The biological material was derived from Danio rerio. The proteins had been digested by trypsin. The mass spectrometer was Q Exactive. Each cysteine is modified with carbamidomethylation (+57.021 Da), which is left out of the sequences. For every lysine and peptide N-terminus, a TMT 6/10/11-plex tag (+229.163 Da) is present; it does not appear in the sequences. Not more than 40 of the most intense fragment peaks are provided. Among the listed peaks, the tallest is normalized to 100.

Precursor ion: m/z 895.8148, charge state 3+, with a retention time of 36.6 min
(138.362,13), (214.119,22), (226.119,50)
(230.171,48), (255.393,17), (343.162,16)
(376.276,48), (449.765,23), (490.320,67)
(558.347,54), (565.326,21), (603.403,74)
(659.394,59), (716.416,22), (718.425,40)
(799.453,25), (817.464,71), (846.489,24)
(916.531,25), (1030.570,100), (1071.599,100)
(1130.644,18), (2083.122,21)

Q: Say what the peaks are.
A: 1030.570 -> b8+; 1071.599 -> y7+; 603.403 -> y3+; 817.464 -> b6+; 490.320 -> y2+; 659.394 -> b4+; 558.347 -> b3+; 226.119 -> PQ internal; 376.276 -> y1+; 230.171 -> intact tag; 718.425 -> y4+; 916.531 -> b7+; 799.453 -> b6-H2O+; 846.489 -> y5+; 214.119 -> VN internal; 716.416 -> b5+; 343.162 -> NVE internal

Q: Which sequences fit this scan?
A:
  SQLTGTVNVEVDAAPQQDLNK 99%

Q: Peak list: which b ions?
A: b3, b4, b5, b6, b7 and b8.

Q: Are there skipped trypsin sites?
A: The peptide contains none.